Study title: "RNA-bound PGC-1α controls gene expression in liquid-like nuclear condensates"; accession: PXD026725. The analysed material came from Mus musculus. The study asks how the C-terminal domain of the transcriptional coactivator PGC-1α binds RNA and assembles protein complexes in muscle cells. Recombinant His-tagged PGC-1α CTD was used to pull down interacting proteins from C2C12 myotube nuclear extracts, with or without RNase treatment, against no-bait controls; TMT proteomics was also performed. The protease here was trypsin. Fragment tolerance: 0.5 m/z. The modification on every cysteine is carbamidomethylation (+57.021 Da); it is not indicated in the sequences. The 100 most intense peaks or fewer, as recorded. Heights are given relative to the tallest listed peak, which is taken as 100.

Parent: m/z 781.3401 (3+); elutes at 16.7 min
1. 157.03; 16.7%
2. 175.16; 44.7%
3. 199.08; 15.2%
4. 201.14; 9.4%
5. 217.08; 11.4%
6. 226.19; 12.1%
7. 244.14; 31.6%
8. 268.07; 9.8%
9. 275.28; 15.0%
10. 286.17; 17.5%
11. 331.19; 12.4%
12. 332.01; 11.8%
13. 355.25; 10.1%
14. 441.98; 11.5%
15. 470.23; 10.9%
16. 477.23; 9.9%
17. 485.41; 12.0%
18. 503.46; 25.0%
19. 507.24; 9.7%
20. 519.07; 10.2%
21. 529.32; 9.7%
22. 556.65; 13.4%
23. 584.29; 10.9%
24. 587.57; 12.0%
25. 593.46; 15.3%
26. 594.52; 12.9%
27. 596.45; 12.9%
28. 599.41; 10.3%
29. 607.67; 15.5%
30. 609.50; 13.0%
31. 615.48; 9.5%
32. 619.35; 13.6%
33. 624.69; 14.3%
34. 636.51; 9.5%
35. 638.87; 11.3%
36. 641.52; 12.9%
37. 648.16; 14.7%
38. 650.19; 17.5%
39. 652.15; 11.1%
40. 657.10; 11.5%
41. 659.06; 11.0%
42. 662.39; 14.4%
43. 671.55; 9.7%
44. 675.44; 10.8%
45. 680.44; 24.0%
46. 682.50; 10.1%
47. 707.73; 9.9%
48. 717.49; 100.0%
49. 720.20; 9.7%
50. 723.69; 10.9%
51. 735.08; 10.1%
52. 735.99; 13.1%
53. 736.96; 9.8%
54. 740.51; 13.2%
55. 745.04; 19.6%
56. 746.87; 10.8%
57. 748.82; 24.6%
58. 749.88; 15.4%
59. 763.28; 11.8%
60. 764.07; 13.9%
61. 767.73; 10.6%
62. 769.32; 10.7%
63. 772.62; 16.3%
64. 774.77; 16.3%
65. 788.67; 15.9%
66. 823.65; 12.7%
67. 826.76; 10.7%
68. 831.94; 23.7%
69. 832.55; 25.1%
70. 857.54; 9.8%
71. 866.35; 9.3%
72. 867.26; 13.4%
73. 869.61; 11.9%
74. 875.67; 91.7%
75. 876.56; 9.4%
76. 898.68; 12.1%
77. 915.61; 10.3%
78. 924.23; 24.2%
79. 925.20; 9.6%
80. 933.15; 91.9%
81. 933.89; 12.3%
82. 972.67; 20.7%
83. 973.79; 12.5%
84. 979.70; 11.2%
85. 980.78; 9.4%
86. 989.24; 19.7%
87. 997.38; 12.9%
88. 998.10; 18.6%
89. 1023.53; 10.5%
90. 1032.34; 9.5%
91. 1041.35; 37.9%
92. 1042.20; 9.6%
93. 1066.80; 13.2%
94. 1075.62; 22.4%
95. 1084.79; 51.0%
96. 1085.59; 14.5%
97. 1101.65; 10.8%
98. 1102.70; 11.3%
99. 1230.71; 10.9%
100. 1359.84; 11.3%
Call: SSSSEDSSSEEEEGQRQPMKK (prob. 0.99)
Modifications: none
From protein: Nucleolar and coiled-body phosphoprotein 1 (Nolc1, E9Q5C9)
Protein positions: 273-293
Stretches of unproven order: S4-E5, Q15-Q17, P18-M19
Labelled peaks: 933.15 is y16^2+ | 875.67 is y15^2+ | 1084.79 is y19^2+ | 175.16 is b2 | 1041.35 is y18^2+ | 244.14 is b3-18 | 503.46 is y4 | 680.44 is b7 or y11^2+ | 831.94 is y14^2+ | 972.67 is y8 | 745.04 is y12^2+ | 788.67 is y13^2+ | 593.46 is b6 | 275.28 is y2 | 662.39 is b7-18 | 973.79 is y8 isotope | 485.41 is y4-18 | 1359.84 is y11 | 1230.71 is y10 | 1101.65 is y9 | 915.61 is y7